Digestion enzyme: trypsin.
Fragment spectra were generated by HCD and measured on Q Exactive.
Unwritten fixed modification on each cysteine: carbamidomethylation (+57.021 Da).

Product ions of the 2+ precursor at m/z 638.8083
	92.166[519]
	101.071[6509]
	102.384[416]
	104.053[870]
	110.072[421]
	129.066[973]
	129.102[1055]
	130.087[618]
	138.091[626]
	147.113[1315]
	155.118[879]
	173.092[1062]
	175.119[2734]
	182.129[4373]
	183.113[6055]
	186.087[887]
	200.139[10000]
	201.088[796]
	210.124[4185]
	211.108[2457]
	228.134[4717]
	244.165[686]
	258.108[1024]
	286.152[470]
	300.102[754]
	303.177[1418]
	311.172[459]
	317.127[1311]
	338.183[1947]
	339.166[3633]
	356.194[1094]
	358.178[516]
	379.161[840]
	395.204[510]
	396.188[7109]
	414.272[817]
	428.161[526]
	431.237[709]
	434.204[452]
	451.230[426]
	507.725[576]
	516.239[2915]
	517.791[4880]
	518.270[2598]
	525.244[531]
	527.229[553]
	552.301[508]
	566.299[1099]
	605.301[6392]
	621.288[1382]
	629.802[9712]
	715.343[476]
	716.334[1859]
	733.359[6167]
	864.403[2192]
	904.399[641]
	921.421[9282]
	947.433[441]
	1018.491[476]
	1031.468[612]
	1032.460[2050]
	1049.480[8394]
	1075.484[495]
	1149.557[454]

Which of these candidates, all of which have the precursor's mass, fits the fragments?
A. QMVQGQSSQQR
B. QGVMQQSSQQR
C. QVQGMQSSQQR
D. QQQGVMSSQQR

Answer C: QVQGMQSSQQR. b and y ions matched to peaks: 6 for A, 7 for B, 12 for C and 5 for D.

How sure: confident, 99%
Interpreted peaks:
m/z 101.071: a1
m/z 104.053: imm. M
m/z 175.119: y1
m/z 186.087: int(QG)
m/z 200.139: a2
m/z 210.124: b2-H2O
m/z 211.108: b2-NH3
m/z 228.134: b2
m/z 286.152: y2-NH3
m/z 303.177: y2
m/z 317.127: int(QGM)
m/z 338.183: b3-H2O
m/z 339.166: b3-NH3
m/z 356.194: b3
m/z 358.178: y6-H2O 2+
m/z 395.204: b4-H2O
m/z 396.188: b4-NH3
m/z 431.237: y3
m/z 516.239: y9-H2O 2+
m/z 518.270: y4
m/z 525.244: y9 2+
m/z 527.229: b5-NH3
m/z 605.301: y5
m/z 629.802: precursor-H2O 2+
m/z 715.343: y6-H2O
m/z 716.334: y6-NH3
m/z 733.359: y6
m/z 864.403: y7
m/z 904.399: y8-NH3
m/z 921.421: y8
m/z 1031.468: y9-H2O
m/z 1032.460: y9-NH3
m/z 1049.480: y9